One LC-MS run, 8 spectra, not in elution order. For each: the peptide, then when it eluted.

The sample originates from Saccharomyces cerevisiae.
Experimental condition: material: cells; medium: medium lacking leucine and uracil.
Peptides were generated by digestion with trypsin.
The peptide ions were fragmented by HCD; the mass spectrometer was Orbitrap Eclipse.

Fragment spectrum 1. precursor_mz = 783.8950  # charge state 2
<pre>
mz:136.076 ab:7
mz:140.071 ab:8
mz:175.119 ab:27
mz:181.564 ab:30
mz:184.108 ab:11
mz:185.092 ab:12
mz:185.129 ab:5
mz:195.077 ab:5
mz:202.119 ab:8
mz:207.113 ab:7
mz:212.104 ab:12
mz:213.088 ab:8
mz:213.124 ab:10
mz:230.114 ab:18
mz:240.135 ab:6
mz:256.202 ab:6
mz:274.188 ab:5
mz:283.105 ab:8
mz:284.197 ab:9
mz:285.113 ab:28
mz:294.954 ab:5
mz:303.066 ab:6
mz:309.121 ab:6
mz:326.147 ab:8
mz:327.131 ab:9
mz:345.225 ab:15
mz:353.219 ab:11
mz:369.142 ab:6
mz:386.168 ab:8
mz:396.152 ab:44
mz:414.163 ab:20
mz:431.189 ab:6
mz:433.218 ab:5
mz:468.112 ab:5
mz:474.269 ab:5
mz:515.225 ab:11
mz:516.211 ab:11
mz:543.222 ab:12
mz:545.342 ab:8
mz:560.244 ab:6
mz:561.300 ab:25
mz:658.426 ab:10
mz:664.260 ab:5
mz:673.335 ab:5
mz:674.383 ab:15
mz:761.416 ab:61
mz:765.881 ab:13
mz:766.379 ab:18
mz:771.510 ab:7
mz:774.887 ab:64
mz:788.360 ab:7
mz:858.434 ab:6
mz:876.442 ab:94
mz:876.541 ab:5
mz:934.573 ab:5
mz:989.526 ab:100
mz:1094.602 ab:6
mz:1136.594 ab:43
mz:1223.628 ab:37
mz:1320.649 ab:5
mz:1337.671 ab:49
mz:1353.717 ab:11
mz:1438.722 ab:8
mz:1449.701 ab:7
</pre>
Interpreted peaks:
mz,ion
175.119,y1
202.119,a2
212.104,b2-H2O
213.088,b2-NH3
230.114,b2
274.188,y2
326.147,b3-H2O
327.131,b3-NH3
345.225,y3
414.163,b4-NH3
431.189,b4
474.269,y4
560.244,b5-H2O
561.300,y5
673.335,b6-H2O
674.383,y6
761.416,y7
774.887,precursor-H2O++
788.360,b7-H2O
858.434,y8-H2O
876.442,y8
989.526,y9
1136.594,y10
1223.628,y11
1320.649,y12-NH3
1337.671,y12
1438.722,y13
Peptide call: QTNSFLDSLSEAVR, 0.99
Elution time: 72.9 minutes

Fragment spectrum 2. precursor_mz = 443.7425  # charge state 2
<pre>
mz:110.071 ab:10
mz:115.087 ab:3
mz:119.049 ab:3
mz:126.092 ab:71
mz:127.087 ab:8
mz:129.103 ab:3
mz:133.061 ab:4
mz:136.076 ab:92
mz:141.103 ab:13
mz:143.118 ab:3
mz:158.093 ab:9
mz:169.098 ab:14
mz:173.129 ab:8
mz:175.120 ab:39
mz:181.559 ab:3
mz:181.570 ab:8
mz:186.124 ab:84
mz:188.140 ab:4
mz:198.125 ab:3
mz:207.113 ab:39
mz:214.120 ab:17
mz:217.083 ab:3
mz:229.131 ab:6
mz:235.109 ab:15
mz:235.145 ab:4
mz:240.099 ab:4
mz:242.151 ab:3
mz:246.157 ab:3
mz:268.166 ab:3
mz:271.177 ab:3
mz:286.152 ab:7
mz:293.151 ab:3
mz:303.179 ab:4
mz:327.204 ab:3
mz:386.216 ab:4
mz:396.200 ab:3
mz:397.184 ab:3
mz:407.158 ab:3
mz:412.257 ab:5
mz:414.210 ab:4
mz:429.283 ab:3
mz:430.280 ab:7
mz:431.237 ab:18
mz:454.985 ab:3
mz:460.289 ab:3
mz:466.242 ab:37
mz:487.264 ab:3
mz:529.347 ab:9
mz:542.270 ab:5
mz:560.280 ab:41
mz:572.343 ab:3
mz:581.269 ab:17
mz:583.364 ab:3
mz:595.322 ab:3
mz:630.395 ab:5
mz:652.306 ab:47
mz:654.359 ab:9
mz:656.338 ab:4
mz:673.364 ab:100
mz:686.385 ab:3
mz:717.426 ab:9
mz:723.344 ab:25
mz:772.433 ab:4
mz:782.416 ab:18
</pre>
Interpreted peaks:
mz,ion
158.093,y1-NH3
175.120,y1
186.124,a2
214.120,b2
286.152,y2-NH3
303.179,y2
327.204,b3
414.210,y3-NH3
431.237,y3
542.270,y4-H2O
560.280,y4
656.338,y5-NH3
673.364,y5
772.433,y6
Peptide call: NVLEQQR, 0.99
Elution time: 14.8 minutes

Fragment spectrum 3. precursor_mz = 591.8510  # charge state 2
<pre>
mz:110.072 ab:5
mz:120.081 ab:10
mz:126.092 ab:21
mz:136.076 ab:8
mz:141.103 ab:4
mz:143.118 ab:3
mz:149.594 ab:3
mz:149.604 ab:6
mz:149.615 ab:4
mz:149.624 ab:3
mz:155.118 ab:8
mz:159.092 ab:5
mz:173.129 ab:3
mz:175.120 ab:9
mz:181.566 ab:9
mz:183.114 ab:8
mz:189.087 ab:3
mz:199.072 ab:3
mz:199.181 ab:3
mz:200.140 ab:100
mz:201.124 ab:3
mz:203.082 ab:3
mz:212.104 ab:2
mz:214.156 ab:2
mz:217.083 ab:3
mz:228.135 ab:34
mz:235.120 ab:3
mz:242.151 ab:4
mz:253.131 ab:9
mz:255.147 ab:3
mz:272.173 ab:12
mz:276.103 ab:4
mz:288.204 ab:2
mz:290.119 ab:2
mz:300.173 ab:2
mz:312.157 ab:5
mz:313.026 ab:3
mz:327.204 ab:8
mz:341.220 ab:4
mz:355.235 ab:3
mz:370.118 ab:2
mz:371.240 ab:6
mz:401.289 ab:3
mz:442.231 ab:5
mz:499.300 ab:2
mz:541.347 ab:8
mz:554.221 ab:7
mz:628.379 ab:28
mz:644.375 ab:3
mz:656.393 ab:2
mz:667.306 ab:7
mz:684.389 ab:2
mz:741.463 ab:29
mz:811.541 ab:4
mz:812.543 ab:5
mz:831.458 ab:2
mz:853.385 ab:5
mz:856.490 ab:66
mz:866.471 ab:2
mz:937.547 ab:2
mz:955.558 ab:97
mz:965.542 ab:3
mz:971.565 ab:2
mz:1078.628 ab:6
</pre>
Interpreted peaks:
mz,ion
126.092,immonium K(ac)-NH3
143.118,immonium K(ac)
173.129,int(LS-CO)
175.120,y1
183.114,int(LS-H2O)
200.140,a2
201.124,int(LS)
228.135,b2
255.147,y2-NH3
272.173,y2
327.204,b3
371.240,y3
442.231,b4
541.347,y4
628.379,y5
741.463,y6
856.490,y7
937.547,y8-H2O
955.558,y8
Peptide call: NIVDLSK[Acetyl]VPR, 0.99
Elution time: 54.0 minutes

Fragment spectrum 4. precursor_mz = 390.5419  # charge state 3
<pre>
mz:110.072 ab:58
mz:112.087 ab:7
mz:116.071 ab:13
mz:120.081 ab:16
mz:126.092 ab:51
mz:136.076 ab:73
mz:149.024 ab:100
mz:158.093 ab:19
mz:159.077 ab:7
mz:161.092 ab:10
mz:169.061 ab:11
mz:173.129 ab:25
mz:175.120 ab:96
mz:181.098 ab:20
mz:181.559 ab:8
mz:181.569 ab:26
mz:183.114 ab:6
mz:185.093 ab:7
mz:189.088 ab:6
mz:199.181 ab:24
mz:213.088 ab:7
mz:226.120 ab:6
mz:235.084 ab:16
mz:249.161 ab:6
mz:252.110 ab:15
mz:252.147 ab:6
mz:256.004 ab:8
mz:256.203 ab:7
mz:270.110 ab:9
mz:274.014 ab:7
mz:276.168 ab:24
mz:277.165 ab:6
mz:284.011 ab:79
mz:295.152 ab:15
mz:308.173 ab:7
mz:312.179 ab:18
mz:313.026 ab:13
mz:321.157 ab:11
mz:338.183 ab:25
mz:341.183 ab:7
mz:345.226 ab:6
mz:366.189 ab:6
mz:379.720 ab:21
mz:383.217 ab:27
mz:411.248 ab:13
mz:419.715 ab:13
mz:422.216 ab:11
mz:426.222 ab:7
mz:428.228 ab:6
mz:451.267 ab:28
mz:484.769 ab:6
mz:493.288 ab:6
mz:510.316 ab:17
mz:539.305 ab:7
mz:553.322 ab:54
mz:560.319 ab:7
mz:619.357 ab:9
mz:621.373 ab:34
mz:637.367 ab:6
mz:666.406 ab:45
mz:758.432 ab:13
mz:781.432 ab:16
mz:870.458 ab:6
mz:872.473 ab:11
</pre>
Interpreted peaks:
mz,ion
110.072,immonium H
112.087,immonium R-NH3
136.076,immonium Y
158.093,y1-NH3
175.120,y1
270.110,int(PDG)
295.152,y2-NH3
312.179,y2
411.248,y3
493.288,y4-NH3
510.316,y4
666.406,y6
781.432,y7
Peptide call: YQPDGVVVHR, 0.99
Elution time: 21.7 minutes

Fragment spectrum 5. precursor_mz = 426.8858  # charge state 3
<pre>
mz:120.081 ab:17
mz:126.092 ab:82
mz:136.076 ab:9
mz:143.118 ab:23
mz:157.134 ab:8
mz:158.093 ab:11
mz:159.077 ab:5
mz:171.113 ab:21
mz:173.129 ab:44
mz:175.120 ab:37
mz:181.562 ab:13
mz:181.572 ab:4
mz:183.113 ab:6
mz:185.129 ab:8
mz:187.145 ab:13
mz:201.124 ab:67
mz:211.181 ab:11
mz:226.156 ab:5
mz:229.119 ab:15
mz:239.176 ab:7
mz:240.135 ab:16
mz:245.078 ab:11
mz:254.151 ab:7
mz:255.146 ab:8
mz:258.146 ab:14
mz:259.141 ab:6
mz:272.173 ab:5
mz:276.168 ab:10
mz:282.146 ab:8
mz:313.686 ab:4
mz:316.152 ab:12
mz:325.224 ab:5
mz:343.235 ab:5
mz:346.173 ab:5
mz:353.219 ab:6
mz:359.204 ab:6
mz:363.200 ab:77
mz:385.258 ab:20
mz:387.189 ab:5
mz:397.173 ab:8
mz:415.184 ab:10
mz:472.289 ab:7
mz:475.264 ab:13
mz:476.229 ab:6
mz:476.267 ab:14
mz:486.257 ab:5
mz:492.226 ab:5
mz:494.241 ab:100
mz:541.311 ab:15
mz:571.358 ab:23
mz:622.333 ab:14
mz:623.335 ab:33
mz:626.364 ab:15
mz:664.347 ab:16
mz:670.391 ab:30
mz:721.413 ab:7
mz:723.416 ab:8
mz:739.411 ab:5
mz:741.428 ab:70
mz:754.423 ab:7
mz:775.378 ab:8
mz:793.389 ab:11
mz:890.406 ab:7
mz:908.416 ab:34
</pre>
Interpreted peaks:
mz,ion
126.092,immonium K(ac)-NH3
143.118,a2
158.093,y1-NH3
171.113,b2
175.120,y1
240.135,b3-H2O
258.146,b3
259.141,y2-NH3
276.168,y2
316.152,int(SID)
346.173,y3-NH3
353.219,b4-H2O
363.200,y3
387.189,int(ASID)
397.173,int(DEK[Acetyl]-H2O)
415.184,int(DEK[Acetyl])
476.229,y4-H2O
486.257,b5
494.241,y4
664.347,y5
775.378,y6-H2O
793.389,y6
890.406,y7-H2O
908.416,y7
Peptide call: VASIDEK[Acetyl]MSTR, 0.99
Elution time: 35.4 minutes

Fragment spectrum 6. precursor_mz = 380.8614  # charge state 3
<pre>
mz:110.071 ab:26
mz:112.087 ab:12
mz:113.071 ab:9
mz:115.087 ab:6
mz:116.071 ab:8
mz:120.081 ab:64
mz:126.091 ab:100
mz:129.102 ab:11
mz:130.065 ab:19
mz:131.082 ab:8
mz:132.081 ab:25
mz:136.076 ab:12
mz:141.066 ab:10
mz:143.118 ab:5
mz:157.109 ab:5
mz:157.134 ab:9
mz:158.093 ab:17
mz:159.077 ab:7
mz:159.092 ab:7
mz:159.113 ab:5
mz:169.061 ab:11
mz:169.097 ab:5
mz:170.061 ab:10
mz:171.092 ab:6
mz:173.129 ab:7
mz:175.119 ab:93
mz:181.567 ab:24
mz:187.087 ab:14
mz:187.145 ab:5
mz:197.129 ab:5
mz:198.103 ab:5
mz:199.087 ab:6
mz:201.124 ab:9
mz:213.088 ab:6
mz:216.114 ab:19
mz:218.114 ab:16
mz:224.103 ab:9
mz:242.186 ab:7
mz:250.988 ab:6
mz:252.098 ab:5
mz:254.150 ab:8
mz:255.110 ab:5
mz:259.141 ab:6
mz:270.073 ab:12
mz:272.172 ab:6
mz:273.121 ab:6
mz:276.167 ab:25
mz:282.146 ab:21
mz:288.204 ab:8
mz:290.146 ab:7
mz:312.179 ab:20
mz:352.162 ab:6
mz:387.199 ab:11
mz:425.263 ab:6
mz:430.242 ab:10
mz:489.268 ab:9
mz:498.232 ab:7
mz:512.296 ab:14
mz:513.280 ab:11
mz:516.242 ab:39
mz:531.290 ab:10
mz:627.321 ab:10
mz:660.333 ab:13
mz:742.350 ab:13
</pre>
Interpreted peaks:
mz,ion
110.071,immonium H
112.087,immonium R-NH3
126.091,immonium K(ac)-NH3
143.118,immonium K(ac)
157.109,y1-H2O
158.093,y1-NH3
175.119,y1
282.146,b2-H2O
312.179,y2
425.263,y3
512.296,y4
627.321,y5
742.350,y6
Peptide call: EK[Acetyl]VDDSIHR, 0.99
Elution time: 15.8 minutes

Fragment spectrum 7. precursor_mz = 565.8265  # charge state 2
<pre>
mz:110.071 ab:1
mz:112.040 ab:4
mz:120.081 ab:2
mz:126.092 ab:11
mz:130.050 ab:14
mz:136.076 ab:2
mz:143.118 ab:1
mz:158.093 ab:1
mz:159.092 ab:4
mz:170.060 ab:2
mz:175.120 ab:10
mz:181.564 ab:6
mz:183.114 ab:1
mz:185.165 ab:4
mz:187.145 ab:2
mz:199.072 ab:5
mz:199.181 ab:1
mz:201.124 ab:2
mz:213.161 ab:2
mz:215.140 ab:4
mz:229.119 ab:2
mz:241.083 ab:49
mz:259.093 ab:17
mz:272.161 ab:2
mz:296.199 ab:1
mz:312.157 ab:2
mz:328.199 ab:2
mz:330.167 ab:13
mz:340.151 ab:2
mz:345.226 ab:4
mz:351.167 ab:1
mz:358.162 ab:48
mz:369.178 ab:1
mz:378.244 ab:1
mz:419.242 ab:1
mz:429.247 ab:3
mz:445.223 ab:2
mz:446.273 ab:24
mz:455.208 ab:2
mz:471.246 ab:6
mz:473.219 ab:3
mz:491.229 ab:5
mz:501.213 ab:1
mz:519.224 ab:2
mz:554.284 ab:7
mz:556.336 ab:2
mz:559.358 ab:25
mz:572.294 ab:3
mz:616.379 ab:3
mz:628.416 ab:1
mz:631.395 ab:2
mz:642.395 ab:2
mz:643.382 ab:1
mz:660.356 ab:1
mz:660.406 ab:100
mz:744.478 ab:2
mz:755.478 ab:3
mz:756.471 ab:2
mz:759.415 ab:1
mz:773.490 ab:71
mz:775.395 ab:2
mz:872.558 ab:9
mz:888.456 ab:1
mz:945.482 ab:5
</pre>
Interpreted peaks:
mz,ion
126.092,immonium K(ac)-NH3
130.050,b1
143.118,immonium K(ac)
158.093,y1-NH3
175.120,y1
185.165,int(VI-CO)
187.145,int(IT-CO)
201.124,int(EV-CO)
213.161,int(VI)
215.140,int(IT)
229.119,int(EV)
241.083,b2-H2O
259.093,b2
272.161,int(TK[Acetyl])
328.199,y2-NH3
330.167,a3
340.151,b3-H2O
345.226,y2
358.162,b3
378.244,y6-H2O++
429.247,y3-NH3
446.273,y3
471.246,b4
554.284,b5-H2O
559.358,y4
572.294,b5
642.395,y5-H2O
643.382,y5-NH3
660.406,y5
755.478,y6-H2O
773.490,y6
872.558,y7
Peptide call: [Acetyl]-SEVITITK[Acetyl]R, 0.99
Elution time: 58.1 minutes

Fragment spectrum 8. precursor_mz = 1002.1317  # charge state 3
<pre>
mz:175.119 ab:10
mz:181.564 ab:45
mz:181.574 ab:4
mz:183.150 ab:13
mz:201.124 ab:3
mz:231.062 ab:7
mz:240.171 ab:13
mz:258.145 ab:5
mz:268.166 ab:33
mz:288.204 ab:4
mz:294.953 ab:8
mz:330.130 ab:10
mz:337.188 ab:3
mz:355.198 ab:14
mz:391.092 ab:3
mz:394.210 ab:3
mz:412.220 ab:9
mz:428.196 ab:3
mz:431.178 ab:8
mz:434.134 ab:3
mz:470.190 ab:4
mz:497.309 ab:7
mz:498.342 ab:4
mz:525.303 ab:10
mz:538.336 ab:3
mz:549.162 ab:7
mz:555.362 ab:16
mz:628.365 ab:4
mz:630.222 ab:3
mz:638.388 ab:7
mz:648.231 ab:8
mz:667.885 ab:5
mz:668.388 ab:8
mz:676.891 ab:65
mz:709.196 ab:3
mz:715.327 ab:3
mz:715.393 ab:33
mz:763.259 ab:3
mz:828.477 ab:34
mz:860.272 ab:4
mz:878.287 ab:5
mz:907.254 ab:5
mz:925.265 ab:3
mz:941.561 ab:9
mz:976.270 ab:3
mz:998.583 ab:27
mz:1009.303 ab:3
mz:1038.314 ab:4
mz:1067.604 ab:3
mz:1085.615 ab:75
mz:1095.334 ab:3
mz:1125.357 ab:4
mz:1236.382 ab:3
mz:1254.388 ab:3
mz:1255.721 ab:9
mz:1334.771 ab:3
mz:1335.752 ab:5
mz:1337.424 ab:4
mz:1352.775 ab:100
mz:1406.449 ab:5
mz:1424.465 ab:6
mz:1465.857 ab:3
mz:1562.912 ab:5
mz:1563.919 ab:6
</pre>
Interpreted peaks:
mz,ion
175.119,y1
201.124,int(VT)
231.062,b2
240.171,int(PK[Acetyl]-CO)
258.145,int(K[Acetyl]S)
268.166,int(PK[Acetyl])
288.204,y2
330.130,b3
337.188,int(PK[Acetyl]S-H2O)
355.198,int(PK[Acetyl]S)
391.092,int(C[Carbamidomethyl]DD)
412.220,int(PK[Acetyl]SG)
428.196,int(IC[Carbamidomethyl]GP)
431.178,b4
434.134,int(TGC[Carbamidomethyl]D)
470.190,b5-H2O
498.342,y4
525.303,int(PK[Acetyl]SGI)
538.336,y5-NH3
555.362,y5
628.365,y11++
630.222,b6-H2O
638.388,int(PK[Acetyl]SGII)
648.231,b6
667.885,y12-H2O++
676.891,y12++
715.393,y6
763.259,b7
828.477,y7
860.272,b8-H2O
878.287,b8
941.561,y8
998.583,y9
1038.314,b9
1067.604,y10-H2O
1085.615,y10
1125.357,b10
1236.382,b11-H2O
1254.388,b11
1255.721,y11
1334.771,y12-H2O
1335.752,y12-NH3
1337.424,b12-H2O
1352.775,y12
1424.465,b13-H2O
1465.857,y13
1562.912,y14
1563.919,y14 isotope
Peptide call: DDVTGC[Carbamidomethyl]DDC[Carbamidomethyl]SETSPIPK[Acetyl]SGIIC[Carbamidomethyl]GPILR, 0.99
Elution time: 76.2 minutes